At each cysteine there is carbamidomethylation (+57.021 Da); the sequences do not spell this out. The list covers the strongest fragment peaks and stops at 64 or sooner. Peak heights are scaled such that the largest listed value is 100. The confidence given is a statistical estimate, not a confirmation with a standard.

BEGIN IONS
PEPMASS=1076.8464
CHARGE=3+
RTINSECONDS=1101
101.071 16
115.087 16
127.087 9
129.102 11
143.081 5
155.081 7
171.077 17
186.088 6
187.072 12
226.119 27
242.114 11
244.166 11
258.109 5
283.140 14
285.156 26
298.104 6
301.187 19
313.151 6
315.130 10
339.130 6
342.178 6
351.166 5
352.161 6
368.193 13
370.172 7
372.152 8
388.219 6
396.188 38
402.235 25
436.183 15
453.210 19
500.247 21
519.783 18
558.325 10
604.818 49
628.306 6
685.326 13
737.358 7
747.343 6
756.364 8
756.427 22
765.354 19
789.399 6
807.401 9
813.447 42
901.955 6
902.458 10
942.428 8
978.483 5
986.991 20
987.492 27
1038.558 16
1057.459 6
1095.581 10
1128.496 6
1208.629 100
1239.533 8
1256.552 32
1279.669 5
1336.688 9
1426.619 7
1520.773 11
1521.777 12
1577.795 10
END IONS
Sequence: GEQGEAGQKGDAGAP[Oxidation]GPQGPSGAP[Oxidation]GPQGPTGVTGPK
Estimated confidence: 75%
Competing matches: none of these (25%)
Measured neutral mass: 3227.517 Da
Fragment assignments:
ion	m/z
imm(Q)	101.071
int GP-CO	127.087
y1-H2O	129.102
int P[Oxidation]G-CO	143.081
int GP	155.081
int P[Oxidation]G	171.077
int QG	186.088
b2	187.072
int PQ	226.119
int GAP[Oxidation]	242.114
y2	244.166
int EQ	258.109
int GPQ	283.140
b3-NH3	298.104
y3	301.187
int AGAP[Oxidation]	313.151
b3	315.130
int QGPS	370.172
b4	372.152
int P[Oxidation]GPQ	396.188
y4	402.235
int P[Oxidation]GPQG	453.210
y11²⁺	519.783
y6	558.325
y13²⁺	604.818
y8	756.427
y18²⁺	789.399
y9	813.447
y20²⁺	901.955
y20²⁺ iso1	902.458
b10	942.428
y22-NH3²⁺	978.483
y22²⁺	986.991
y22²⁺ iso1	987.492
y11	1038.558
b11	1057.459
y12	1095.581
b12	1128.496
y13	1208.629
b14-NH3	1239.533
b14	1256.552
y14	1279.669
y15	1336.688
b16	1426.619
y17	1520.773
y17 iso1	1521.777
y18	1577.795

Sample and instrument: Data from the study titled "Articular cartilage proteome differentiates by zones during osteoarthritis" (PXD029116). The sample derives from Homo sapiens. Conditions of this sample: material: articular cartilage; extract: middle zone. The enzyme used for digestion was trypsin. These spectra were measured on Q Exactive.